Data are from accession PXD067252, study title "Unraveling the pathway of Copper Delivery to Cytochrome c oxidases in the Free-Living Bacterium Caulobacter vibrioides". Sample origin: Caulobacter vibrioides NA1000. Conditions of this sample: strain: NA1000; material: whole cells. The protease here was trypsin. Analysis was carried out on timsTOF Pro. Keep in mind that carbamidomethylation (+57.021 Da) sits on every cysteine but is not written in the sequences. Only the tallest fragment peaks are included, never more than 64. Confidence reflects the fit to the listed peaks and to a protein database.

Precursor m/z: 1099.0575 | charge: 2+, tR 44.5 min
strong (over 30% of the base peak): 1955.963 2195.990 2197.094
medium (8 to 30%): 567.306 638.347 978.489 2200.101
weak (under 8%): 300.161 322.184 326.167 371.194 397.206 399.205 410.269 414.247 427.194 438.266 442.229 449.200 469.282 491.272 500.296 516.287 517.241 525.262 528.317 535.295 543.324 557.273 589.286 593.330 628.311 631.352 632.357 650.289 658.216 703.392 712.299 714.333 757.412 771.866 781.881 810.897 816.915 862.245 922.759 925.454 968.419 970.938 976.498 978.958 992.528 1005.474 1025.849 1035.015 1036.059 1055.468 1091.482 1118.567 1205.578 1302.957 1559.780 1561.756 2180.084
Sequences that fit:
1) AGIPVEAPAWSLN[Deamidated]QLCGSGLR, probability 20%
2) AGIPVEAPAWSLNQ[Deamidated]LCGSGLR, probability 15%
Localization is not certain.
Fragment ions (best match): int(PVE) = 326.167; int(PVEA) = 397.206; y4-H2O = 414.247; b5 = 438.266; b6 = 567.306; b7 = 638.347; y14-NH3 2+ = 771.866; y18 2+ = 978.489; b10 = 992.528; y9 = 1005.474; y19 2+ = 1035.015; y10 = 1118.567; y11 = 1205.578; y14 = 1559.780; y18 = 1955.963; parent = 2197.094